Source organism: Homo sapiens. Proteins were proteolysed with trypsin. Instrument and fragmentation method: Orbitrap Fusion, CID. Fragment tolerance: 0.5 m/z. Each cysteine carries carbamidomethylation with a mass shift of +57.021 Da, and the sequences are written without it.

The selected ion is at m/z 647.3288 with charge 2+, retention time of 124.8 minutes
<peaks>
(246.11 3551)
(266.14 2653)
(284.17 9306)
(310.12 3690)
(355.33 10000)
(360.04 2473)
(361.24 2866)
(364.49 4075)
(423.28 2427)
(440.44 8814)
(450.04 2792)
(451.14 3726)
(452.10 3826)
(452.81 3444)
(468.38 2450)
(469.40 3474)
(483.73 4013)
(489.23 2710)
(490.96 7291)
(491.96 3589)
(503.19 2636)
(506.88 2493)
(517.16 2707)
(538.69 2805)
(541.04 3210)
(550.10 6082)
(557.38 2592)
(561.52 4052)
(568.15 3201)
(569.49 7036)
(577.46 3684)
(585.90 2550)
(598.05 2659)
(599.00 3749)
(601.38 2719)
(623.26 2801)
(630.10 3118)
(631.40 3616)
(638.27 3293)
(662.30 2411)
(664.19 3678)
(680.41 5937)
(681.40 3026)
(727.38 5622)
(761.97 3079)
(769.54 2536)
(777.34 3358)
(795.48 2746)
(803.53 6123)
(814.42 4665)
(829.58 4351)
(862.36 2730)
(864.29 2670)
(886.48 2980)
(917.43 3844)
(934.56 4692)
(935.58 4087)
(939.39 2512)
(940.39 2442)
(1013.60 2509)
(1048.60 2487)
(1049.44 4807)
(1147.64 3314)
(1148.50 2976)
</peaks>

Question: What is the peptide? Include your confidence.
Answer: GLLALGDYMNVQ (prob. 99%)

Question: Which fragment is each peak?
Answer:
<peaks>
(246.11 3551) y2
(266.14 2653) b3-H2O
(284.17 9306) b3
(310.12 3690) ?
(355.33 10000) b4
(360.04 2473) ?
(361.24 2866) ?
(364.49 4075) ?
(423.28 2427) ?
(440.44 8814) a5
(450.04 2792) ?
(451.14 3726) ?
(452.10 3826) ?
(452.81 3444) ?
(468.38 2450) b5
(469.40 3474) ?
(483.73 4013) ?
(489.23 2710) ?
(490.96 7291) ?
(491.96 3589) ?
(503.19 2636) ?
(506.88 2493) ?
(517.16 2707) ?
(538.69 2805) ?
(541.04 3210) ?
(550.10 6082) ?
(557.38 2592) ?
(561.52 4052) ?
(568.15 3201) ?
(569.49 7036) ?
(577.46 3684) ?
(585.90 2550) ?
(598.05 2659) ?
(599.00 3749) ?
(601.38 2719) ?
(623.26 2801) ?
(630.10 3118) ?
(631.40 3616) ?
(638.27 3293) precursor-H2O++
(662.30 2411) ?
(664.19 3678) ?
(680.41 5937) ?
(681.40 3026) ?
(727.38 5622) ?
(761.97 3079) ?
(769.54 2536) y6
(777.34 3358) ?
(795.48 2746) ?
(803.53 6123) b8
(814.42 4665) ?
(829.58 4351) ?
(862.36 2730) ?
(864.29 2670) ?
(886.48 2980) ?
(917.43 3844) ?
(934.56 4692) b9
(935.58 4087) ?
(939.39 2512) y8
(940.39 2442) ?
(1013.60 2509) ?
(1048.60 2487) b10
(1049.44 4807) ?
(1147.64 3314) b11
(1148.50 2976) b11 isotope
</peaks>

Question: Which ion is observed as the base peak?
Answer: The ion observed at m/z 355.33 is b4. It represents the first 4 residues (GLLA), charge 1+.